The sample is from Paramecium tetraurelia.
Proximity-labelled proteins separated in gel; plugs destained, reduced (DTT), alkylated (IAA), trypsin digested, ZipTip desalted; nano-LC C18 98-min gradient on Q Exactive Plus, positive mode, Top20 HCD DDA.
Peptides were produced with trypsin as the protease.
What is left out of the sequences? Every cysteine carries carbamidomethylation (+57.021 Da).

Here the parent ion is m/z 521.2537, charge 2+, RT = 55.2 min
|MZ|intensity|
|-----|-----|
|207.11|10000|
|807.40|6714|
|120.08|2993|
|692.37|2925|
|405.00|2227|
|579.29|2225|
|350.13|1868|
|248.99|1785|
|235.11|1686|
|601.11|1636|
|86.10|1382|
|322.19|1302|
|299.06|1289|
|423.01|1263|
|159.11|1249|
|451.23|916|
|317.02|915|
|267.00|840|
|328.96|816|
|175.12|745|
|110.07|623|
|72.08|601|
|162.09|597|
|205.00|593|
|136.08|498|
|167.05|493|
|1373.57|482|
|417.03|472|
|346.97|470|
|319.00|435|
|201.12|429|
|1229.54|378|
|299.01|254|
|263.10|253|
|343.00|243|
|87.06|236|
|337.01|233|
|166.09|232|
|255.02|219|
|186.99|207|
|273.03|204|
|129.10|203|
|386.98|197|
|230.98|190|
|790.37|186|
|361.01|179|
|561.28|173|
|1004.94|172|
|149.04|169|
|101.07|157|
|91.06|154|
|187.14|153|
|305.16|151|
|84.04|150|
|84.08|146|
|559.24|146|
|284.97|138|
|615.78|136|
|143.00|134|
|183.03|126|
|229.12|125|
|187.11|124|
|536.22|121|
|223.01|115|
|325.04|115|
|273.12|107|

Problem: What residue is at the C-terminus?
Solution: Arginine, symbol R.

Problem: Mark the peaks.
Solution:
175.12  y1 +R
322.19  y2 +F
451.23  y3 +E
579.29  y4 +Q
692.37  y5 +L
807.40  y6 +D
235.11  b2 +SF
350.13  b3 +D
305.16  y2-NH3
561.28  y4-H2O
790.37  y6-NH3
207.11  a2
201.12  internal DL-CO
229.12  internal DL
263.10  internal FD
84.04  imm. E-H2O
86.10  imm. L/I
101.07  imm. Q
120.08  imm. F

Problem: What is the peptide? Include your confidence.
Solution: SFDLQEFR, 99%